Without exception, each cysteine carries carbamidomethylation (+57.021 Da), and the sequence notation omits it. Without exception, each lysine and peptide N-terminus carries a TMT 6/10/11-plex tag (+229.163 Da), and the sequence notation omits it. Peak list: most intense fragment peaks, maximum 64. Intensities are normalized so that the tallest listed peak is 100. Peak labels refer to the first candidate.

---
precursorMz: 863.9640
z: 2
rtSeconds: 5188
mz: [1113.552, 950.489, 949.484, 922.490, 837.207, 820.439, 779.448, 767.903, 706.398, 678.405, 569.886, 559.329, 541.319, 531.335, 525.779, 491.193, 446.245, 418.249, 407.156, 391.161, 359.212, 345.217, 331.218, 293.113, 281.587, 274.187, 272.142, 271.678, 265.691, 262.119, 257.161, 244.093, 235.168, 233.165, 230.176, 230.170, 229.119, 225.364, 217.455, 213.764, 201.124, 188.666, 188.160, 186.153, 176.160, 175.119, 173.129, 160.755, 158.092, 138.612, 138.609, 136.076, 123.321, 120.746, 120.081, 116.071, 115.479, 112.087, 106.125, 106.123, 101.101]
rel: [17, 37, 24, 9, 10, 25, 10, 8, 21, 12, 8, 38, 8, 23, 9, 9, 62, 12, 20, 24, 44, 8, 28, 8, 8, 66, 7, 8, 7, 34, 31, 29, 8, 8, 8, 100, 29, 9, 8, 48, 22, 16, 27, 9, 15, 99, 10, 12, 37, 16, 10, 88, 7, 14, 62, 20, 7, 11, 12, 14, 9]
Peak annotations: whole tag (230.170), y(1) (175.119), Imm-Y (136.076), y(2) (274.187), Imm-F (120.081), b(2) (446.245), b(1) (359.212), b(3) (559.329), y(1)-NH3 (158.092), internal FN (262.119), y(2)-NH3 (257.161), internal VE (229.119), internal NE (244.093), a(1) (331.218), b(5) (820.439), b(6) (949.484), internal FNE (391.161), a(3) (531.335), internal SL (201.124), b(4) (706.398), internal NEY (407.156), a(2) (418.249), a(4) (678.405), Imm-R-NH3 (112.087), internal SL-CO (173.129), internal EY (293.113), b(3)-H2O (541.319)
Suggested sequence: ESLFNEYIVEVR, probability 0.99
Modified residues: only the fixed ones
Molecular formula: C76[13C]4H124N17[15N]O24
Theoretical neutral mass: 1725.9140 Da
Precursor error: -0.3 ppm
Intensity explained: 69%
Cleavages seen: 8 of 11
Stretches of unproven order: Y7-E10

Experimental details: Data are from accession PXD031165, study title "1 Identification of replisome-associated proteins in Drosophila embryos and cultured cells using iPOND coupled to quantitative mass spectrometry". Organism: Drosophila melanogaster. Experimental condition: material: whole embryos; time: 3-5 h after egg laying (post-MZT); extract: iPOND streptavidin pull-down of EdU-labelled nascent chromatin; multiplexed conditions: EdU pulse and thymidine chase replicates. The digest was prepared with trypsin. Fragmentation used: HCD.